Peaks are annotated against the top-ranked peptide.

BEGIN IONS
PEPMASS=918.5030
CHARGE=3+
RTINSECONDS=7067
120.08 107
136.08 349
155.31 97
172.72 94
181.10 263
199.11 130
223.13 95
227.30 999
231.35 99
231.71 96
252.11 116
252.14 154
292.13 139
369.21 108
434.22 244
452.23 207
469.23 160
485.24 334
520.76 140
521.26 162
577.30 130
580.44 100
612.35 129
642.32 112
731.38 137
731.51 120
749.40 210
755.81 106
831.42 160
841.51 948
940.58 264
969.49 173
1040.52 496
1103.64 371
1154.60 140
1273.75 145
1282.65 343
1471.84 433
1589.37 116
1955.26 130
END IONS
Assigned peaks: y7 (841.51) | y8 (940.58) | y9 (1103.64) | y11 (1273.75) | y13 (1471.84) | b2 (252.11) | b4 (452.23) | b7 (749.40) | b9 (969.49) | b9++ (485.24) | b10 (1040.52) | b10++ (520.76) | b11++ (577.30) | b12 (1282.65) | b4-H2O (434.22) | b7-H2O (731.38) | int PT-H2O (181.10) | int PT (199.11) | int YGA (292.13) | int PTAV (369.21) | int PIEE (469.23) | immonium Y (136.08) | b10++ isotope (521.26)
Peptide matches:
  NHSIPSIYGALEPTAVYVPIEEILK - 90%
Modifications: none
Chemical formula: C128H201N29O38
Error: +6.7 ppm
Cleavages seen: 11 of 24
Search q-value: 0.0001

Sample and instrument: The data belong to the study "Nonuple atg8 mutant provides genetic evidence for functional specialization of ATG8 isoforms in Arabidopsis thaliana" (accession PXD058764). Species: Arabidopsis thaliana. The sample: strain: Col-0; material: seedlings, 7-day-old; extract: streptavidin pull-down of biotinylated proteins, on-bead trypsin digest. The digestion used trypsin. Mass spectrometer: Orbitrap Exploris 480. Fragmentation method: HCD.